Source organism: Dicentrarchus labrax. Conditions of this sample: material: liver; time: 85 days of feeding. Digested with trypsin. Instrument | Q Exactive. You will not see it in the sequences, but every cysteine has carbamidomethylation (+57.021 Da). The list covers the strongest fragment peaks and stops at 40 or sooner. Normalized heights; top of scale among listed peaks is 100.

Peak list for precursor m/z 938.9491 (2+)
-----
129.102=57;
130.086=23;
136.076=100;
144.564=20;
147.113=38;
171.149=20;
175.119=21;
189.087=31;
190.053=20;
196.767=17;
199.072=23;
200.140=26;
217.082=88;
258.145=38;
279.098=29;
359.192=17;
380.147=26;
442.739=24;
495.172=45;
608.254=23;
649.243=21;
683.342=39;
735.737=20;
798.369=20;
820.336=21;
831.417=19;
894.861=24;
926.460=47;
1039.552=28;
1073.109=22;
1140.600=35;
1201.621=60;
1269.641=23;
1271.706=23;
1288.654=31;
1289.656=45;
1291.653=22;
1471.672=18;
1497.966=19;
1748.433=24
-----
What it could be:
#1 SEYDLETIKDMYLEK 0.99
Mods: none
Bond coverage: 10 of 14
Measured neutral mass: 1875.884 Da
Order not fixed by the main ion series: S1-E2, M11-E14
Peak labels: 129.102 y1-H2O, 130.086 y1-NH3, 136.076 immonium Y, 147.113 y1, 189.087 a2, 199.072 b2-H2O, 217.082 b2, 258.145 y2-H2O, 279.098 int YD, 380.147 b3, 495.172 b4, 608.254 b5, 683.342 y5, 798.369 y6, 820.336 b7-H2O, 926.460 y7, 1039.552 y8, 1140.600 y9, 1269.641 y10